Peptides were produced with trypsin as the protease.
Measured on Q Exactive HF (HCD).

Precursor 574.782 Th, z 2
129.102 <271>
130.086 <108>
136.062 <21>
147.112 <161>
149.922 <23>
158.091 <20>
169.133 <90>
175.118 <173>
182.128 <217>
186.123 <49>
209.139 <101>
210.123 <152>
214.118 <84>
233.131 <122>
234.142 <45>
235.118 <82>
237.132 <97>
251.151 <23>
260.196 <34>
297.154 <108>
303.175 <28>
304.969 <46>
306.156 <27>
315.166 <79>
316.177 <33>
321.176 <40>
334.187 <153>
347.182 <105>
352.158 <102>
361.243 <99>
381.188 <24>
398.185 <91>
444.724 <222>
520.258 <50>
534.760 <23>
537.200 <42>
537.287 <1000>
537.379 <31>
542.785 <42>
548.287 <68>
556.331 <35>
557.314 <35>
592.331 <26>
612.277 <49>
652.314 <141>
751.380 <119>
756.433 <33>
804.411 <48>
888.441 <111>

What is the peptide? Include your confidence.
  M(+15.99)LHVDPHQR [confident]

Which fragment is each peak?
y1-NH3 at 158.091; y1 at 175.118; internal-HV-CO at 209.139; a2 at 233.131; internal-PH at 235.118; internal-HV at 237.132; internal-LH at 251.151; y2 at 303.175; b3-CH4SO at 334.187; internal-HVD at 352.158; b3 at 398.185; y7^2 at 444.724; y4-NH3 at 520.258; y4 at 537.287; precursor-CH4SO^2 at 542.785; b5 at 612.277; y5 at 652.314; y6 at 751.380; y7 at 888.441

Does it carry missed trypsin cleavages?
No site was missed.

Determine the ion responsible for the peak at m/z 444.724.
The peak at m/z 444.724 is y7^2: the last 7 residues (HVDPHQR), charge 2+.